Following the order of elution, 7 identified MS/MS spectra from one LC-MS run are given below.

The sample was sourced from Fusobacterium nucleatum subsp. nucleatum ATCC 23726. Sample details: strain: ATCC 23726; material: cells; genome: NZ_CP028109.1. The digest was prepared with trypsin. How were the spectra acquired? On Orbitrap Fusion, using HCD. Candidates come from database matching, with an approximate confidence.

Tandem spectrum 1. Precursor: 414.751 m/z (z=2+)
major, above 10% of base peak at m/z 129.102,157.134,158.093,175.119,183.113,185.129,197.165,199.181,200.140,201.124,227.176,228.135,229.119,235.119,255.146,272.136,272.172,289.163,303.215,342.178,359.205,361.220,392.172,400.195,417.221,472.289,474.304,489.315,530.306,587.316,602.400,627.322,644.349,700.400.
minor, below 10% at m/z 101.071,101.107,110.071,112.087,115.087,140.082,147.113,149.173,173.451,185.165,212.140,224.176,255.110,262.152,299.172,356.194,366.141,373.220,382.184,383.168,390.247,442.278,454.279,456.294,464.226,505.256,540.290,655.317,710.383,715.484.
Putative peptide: KLDLSPR
Match confidence: 99%
Fragment assignments: y1 = 175.119; y2 = 272.172; y3 = 359.205; y4 = 472.289; y5 = 587.316; y6 = 700.400; y1-NH3 = 158.093; y2-NH3 = 255.146; y3-NH3 = 342.178; y4-H2O = 454.279; y4-NH3++ = 228.135; b2-H2O = 224.176; a1 = 101.107; Imm-R-NH3 = 112.087
Probably mixed in: ALNLQNR (2+, m/z 414.74): b2 = 185.129; y2 = 289.163; b3 = 299.172; y3 = 417.221; y4 = 530.306; y5 = 644.349

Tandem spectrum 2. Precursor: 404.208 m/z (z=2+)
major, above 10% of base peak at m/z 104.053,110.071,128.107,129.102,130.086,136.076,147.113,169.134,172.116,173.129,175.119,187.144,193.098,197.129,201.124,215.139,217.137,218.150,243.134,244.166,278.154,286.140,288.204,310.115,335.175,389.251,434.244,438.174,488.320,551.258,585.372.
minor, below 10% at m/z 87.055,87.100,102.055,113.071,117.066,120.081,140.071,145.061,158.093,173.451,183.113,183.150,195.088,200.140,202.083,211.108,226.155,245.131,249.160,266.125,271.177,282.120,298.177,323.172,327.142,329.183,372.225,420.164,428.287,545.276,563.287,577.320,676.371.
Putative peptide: MLEVGMK
Match confidence: 99%
Fragment assignments: y1 = 147.113; y2 = 278.154; y3 = 335.175; y4 = 434.244; y5 = 563.287; y6 = 676.371; b2 = 245.131; y1-H2O = 129.102; y1-NH3 = 130.086; y5-H2O = 545.276; a2 = 217.137; internal-EVG = 286.140; Imm-E = 102.055; Imm-M = 104.053

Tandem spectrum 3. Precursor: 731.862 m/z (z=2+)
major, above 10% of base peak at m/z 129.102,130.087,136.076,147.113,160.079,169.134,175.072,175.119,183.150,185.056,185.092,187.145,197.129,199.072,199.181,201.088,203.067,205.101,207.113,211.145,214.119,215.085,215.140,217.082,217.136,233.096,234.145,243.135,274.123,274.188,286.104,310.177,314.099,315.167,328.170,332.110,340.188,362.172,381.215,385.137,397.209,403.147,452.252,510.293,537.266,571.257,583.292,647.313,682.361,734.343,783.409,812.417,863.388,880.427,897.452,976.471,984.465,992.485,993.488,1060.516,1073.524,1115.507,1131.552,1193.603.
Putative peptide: EIFPIESSNGDVR
Match confidence: 99%
Fragment assignments: y1 = 175.119; y2 = 274.188; y6 = 647.313; y7 = 734.343; y8 = 863.388; y9 = 976.471; y10 = 1073.524; y10++ = 537.266; b2 = 243.135; a2 = 215.140; internal-PIE = 340.188
Probably mixed in: DSEAYNTVMAAYK (2+, m/z 731.83): y1 = 147.113; b2 = 203.067; y2 = 310.177; b3 = 332.110; y3 = 381.215; b4 = 403.147; y4 = 452.252; y5 = 583.292; y6 = 682.361; y7 = 783.409; y8 = 897.452; y9 = 1060.516; y10 = 1131.552

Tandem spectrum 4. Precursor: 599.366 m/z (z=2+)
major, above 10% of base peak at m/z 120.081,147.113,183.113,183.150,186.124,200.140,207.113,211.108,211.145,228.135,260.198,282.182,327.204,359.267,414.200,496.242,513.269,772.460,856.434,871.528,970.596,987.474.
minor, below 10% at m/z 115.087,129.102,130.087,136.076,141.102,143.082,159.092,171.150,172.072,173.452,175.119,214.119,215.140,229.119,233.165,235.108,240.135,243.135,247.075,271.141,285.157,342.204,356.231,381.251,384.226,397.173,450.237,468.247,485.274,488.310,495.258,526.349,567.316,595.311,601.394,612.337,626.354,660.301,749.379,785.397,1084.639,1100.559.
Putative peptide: INVVGNLEVIK
Match confidence: 99%
Fragment assignments: y1 = 147.113; y2 = 260.198; y3 = 359.267; y4 = 488.310; y5 = 601.394; y7 = 772.460; y8 = 871.528; y9 = 970.596; y10 = 1084.639; b2 = 228.135; b3 = 327.204; y1-H2O = 129.102; y1-NH3 = 130.087; b2-NH3 = 211.108; a2 = 200.140; internal-GN = 172.072; internal-NV-CO = 186.124; internal-NV = 214.119; internal-LE-CO = 215.140; internal-EV = 229.119; internal-LE = 243.135; internal-VGN = 271.141; internal-GNL = 285.157; internal-LEV = 342.204; internal-VGNL = 384.226; internal-GNLE = 414.200

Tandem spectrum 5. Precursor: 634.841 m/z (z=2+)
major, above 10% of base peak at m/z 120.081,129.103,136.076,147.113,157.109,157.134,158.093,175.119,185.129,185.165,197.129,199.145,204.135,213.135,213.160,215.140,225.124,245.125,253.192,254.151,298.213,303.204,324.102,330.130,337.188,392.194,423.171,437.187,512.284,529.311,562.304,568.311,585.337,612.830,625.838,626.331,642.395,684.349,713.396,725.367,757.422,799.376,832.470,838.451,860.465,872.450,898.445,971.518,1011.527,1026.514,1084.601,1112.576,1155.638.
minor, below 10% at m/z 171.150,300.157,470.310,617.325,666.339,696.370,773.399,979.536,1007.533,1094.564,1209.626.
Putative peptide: RTLVDQFFSR
Match confidence: 99%
Fragment assignments: y1 = 175.119; y5 = 684.349; y6 = 799.376; y7 = 898.445; y8 = 1011.527; y9 = 1112.576; b4 = 470.310; b5 = 585.337; b6 = 713.396; b7 = 860.465; b8 = 1007.533; b9 = 1094.564; y1-H2O = 157.109; y1-NH3 = 158.093; y2-NH3 = 245.125; y3-NH3 = 392.194; y5-H2O = 666.339; b5-NH3 = 568.311; b6-NH3 = 696.370; a7 = 832.470; a8 = 979.536; parent-H2O++ = 625.838; parent-NH3++ = 626.331; Imm-F = 120.081
Probably mixed in: IAIVDDLPGVTR (2+, m/z 634.87): b2 = 185.129; b3 = 298.213; y5 = 529.311; y6 = 642.395; y7 = 757.422; y8 = 872.450; y9 = 971.518; y10 = 1084.601; y11 = 1155.638

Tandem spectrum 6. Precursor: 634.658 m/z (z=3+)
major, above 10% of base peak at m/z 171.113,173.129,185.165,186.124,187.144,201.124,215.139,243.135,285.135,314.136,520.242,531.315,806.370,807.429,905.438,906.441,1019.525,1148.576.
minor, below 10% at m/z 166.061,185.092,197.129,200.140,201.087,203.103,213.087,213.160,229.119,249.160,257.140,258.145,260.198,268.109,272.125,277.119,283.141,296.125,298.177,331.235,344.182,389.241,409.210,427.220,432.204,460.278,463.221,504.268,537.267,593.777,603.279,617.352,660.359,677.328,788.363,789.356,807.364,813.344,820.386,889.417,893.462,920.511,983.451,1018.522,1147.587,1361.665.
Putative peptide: FHFLHENFNVLDLEK
Match confidence: 90%
Fragment assignments: y3 = 389.241; y4 = 504.268; y5 = 617.352; b2 = 285.135; b3 = 432.204; b7++ = 463.221; b9++ = 593.777; y2-H2O = 258.145; a2 = 257.140
Probably mixed in: VAADGKYDYIFEAEALK (3+, m/z 634.99): b2 = 171.113; y2 = 260.198; y3 = 331.235; y4 = 460.278; y5 = 531.315; y6 = 660.359; y7 = 807.429; b8 = 820.386; y8 = 920.511; b9 = 983.451; y11 = 1361.665

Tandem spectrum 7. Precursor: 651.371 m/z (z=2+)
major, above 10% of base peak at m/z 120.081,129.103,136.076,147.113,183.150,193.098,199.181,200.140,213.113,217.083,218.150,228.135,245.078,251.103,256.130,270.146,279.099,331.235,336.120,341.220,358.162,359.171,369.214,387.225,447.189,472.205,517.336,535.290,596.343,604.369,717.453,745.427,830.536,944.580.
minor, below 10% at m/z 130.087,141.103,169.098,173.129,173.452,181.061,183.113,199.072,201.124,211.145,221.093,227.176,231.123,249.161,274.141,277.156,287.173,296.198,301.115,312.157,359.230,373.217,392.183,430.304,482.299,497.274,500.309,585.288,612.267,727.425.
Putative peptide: DEINIISSVIAK
Match confidence: 99%
Fragment assignments: y1 = 147.113; y2 = 218.150; y3 = 331.235; y4 = 430.304; y5 = 517.336; y6 = 604.369; y7 = 717.453; y7++ = 359.230; y8 = 830.536; y9 = 944.580; b2 = 245.078; b3 = 358.162; b4 = 472.205; b5 = 585.288; y1-H2O = 129.103; y1-NH3 = 130.087; y2-H2O = 200.140; y2-NH3 = 201.124; y5-NH3 = 500.309; a2 = 217.083; internal-II-CO = 199.181; internal-II = 227.176; internal-IN = 228.135; internal-SSV-H2O = 256.130; internal-SSV = 274.141; internal-INI = 341.220; internal-ISSV = 387.225